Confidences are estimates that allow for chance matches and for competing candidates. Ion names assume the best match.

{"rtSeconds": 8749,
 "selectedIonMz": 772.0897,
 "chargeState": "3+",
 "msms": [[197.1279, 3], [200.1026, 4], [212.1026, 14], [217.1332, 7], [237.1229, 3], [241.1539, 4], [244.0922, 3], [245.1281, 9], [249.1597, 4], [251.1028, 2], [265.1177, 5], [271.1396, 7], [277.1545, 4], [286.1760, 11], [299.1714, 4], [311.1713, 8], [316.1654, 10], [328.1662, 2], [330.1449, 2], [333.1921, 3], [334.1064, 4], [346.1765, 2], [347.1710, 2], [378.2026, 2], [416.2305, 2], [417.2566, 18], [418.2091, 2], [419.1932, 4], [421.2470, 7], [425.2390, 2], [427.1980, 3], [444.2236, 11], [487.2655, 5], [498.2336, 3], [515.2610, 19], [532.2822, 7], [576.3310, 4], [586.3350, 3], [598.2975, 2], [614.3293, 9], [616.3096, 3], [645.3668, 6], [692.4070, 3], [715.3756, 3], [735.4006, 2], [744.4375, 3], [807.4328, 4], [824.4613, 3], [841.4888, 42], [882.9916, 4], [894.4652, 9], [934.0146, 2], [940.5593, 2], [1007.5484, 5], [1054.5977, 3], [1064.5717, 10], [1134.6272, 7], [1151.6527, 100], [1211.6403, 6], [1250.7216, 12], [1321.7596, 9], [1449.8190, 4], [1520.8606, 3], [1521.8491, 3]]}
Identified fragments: 417.26 -> y3, 532.28 -> y4, 645.37 -> y5, 744.44 -> y6, 841.49 -> y7, 421.25 -> y7^2+, 940.56 -> y8, 1054.60 -> y9, 1151.65 -> y10, 576.33 -> y10^2+, 1250.72 -> y11, 1321.76 -> y12, 1449.82 -> y13, 1520.86 -> y14, 882.99 -> y16^2+, 286.18 -> b3, 515.26 -> y4-NH3, 824.46 -> y7-NH3, 1134.63 -> y10-NH3, 197.13 -> int(VP), 200.10 -> int(AQ), 212.10 -> int(PN), 217.13 -> int(PF-CO), 237.12 -> int(YT-CO), 245.13 -> int(PF), 249.16 -> int(IY-CO), 265.12 -> int(YT), 271.14 -> int(AQA), 277.15 -> int(IY), 299.17 -> int(QAV), 311.17 -> int(VPN), 316.17 -> int(PFA), 328.17 -> int(TPF-H2O), 346.18 -> int(TPF), 347.17 -> int(FAQ), 378.20 -> int(IYT), 418.21 -> int(FAQA), 425.24 -> int(PVID), 444.22 -> int(PFAQ), 614.33 -> int(PFAQAV)
Leading candidate: TAIYTPFAQAVPNVPVIDKNR (0.99)
Calculated monoisotopic mass: 2313.2481 Da
Mass error: -0.4 ppm
Share of listed intensity explained: 81%
Backbone bonds with an ion: 14 of 20
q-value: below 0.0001
From protein: Heterodisulfide reductase, subunit A (hdrA-2, Q8KD11)
Residues: 281-301
Observed mass: 2313.247 Da
Residues whose order the peaks leave open: T1-I3, Y4-T5, P6-F7, K19-R21
Probable co-eluting peptide: ADM[+15.9949]FGLSDLYQLR (2+), giving 334.11 -> b3, 692.41 -> y5, 807.43 -> y6, 894.47 -> y7, 1007.55 -> y8, 1064.57 -> y9, 1211.64 -> y10

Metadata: The sample was obtained from Chlorobaculum tepidum TLS. Sample conditions: material: whole cell lysate; time: 40 hours post incubation. Enzyme: trypsin. Fragmentation technique: HCD.